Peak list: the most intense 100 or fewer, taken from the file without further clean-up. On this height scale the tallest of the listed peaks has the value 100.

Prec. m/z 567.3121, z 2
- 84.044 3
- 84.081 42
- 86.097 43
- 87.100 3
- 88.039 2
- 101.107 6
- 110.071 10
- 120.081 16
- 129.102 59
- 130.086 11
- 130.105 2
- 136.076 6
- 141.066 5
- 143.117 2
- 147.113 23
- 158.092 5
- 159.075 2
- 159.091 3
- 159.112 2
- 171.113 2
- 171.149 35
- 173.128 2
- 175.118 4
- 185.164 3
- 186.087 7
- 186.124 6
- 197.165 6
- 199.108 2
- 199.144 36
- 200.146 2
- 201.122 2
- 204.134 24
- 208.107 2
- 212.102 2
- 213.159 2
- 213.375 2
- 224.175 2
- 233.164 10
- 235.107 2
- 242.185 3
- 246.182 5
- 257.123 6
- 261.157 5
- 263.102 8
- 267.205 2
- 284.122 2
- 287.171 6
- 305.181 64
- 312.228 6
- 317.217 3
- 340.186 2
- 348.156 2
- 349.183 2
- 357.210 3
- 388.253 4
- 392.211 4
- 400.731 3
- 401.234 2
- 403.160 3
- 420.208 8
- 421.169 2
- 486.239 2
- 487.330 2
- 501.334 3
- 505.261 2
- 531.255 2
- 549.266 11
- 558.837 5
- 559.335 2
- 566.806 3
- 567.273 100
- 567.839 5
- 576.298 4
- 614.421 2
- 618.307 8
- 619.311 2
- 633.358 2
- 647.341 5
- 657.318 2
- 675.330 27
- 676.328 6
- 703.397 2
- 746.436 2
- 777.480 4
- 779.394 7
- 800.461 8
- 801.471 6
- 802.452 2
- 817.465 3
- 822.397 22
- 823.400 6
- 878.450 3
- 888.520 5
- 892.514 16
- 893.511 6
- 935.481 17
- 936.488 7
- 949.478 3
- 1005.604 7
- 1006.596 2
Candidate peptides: {"VVLFGPESTGK": "very high, 99%"}
PTMs: none
Precursor mass error: -2.8 ppm
Cleavages seen: 8 of 10
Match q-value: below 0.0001
Precursor neutral mass: 1132.610 Da
Peaks accounted for:
  84.044 imm E-H2O
  84.081 imm K-NH3
  86.097 imm L/I
  87.100 imm L/I+i
  101.107 imm K
  120.081 imm F
  129.102 y1-H2O
  130.086 y1-NH3
  130.105 y1-H2O+i
  141.066 TG-H2O internal
  147.113 y1
  159.075 TG internal
  171.149 a2
  185.164 VL-CO internal
  186.124 y2-H2O
  199.144 b2
  200.146 b2+i
  204.134 y2
  213.159 VL internal
  233.164 LF-CO internal
  261.157 LF internal
  284.122 GPE internal
  287.171 y3-H2O
  305.181 y3
  312.228 b3
  392.211 y4
  618.307 y6
  619.311 y6+i
  657.318 y7-H2O
  675.330 y7
  676.328 y7+i
  822.397 y8
  823.400 y8+i
  935.481 y9
  936.488 y9+i
Probable second peptide in the scan: KIDYILAAVK, charge 2, m/z 567.35; its peaks: b2 242.185, y2 246.182, y3 317.217, b3 357.210, y4 388.253, y6 614.421, b5 633.358, y7 777.480, b8 888.520, y8 892.514

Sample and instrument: Sample source (organism): Maribacter sp. MAR_2009_72. Recorded for this sample: strain: MAR_2009_72 (DSM 29384); material: cells; medium: HaHa_100V with 0.3 g/L casamino acids; treatment: galactose; dose: 2 g/L; time: harvest at OD600 0.25. Cleaved with trypsin. Fragmentation was carried out by HCD, with Q Exactive HF as the instrument.